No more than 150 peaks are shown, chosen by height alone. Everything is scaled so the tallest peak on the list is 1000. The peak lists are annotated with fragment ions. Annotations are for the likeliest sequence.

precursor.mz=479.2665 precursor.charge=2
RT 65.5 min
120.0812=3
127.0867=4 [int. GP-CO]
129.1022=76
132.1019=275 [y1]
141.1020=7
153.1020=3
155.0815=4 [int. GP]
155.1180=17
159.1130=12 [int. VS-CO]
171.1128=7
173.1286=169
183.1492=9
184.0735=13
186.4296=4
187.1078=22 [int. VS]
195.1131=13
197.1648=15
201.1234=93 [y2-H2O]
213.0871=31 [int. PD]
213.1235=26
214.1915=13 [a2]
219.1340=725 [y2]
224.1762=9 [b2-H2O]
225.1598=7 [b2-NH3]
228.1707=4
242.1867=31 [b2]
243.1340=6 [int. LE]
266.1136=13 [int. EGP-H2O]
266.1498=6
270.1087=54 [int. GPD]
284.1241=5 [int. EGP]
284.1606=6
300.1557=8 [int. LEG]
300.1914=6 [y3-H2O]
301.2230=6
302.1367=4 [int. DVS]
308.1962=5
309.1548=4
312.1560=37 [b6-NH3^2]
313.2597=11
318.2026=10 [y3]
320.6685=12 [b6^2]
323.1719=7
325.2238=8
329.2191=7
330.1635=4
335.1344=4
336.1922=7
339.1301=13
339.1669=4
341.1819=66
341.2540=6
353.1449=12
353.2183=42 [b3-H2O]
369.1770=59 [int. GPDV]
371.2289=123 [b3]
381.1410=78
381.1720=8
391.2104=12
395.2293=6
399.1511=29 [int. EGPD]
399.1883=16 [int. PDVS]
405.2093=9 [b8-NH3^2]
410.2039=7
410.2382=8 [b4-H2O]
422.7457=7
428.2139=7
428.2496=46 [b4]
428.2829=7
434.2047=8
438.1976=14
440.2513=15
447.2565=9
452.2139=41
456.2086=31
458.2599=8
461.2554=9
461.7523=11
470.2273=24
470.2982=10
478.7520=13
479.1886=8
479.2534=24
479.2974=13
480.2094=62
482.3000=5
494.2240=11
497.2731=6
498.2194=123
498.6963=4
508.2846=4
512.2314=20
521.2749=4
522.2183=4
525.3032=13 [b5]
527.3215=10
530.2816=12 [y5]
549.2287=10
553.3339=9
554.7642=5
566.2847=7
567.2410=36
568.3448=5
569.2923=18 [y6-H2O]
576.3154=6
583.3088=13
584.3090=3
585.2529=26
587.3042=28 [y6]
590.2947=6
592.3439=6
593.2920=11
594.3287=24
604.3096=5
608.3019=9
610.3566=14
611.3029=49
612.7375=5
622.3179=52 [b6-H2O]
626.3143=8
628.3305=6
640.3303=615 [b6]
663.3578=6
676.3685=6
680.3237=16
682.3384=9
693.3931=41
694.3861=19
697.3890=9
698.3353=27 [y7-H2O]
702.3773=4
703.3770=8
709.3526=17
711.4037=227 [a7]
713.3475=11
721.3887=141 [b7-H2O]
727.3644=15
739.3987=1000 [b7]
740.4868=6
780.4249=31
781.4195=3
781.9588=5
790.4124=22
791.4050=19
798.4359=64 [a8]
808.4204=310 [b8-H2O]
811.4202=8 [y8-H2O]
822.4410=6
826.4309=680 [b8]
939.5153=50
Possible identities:
1. KLEGPDVSL [confident, 99%]
Modifications: none; Calculated monoisotopic mass: 956.5179 Da; Precursor mass error: +0.6 ppm; Backbone bonds with an ion: 7 of 8; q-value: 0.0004; Taxon: Homo sapiens; Measured neutral mass: 956.518 Da

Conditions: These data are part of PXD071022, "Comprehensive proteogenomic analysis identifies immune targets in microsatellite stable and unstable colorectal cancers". The material is from Homo sapiens. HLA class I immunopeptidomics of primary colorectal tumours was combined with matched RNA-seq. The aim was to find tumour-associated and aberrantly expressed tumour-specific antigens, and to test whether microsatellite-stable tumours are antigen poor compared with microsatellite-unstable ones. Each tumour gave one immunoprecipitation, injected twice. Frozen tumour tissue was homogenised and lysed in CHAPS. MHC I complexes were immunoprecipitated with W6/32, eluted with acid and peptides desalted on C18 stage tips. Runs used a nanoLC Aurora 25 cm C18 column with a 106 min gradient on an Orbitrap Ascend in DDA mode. Experimental condition: material: primary tumor tissue (colon); clinical group: mucinous adenocarcinoma; extract: HLA class I peptides (W6/32 immunoprecipitation). The spectra come from peptides that were not subjected to protease digestion. Analysis was carried out on Orbitrap Ascend.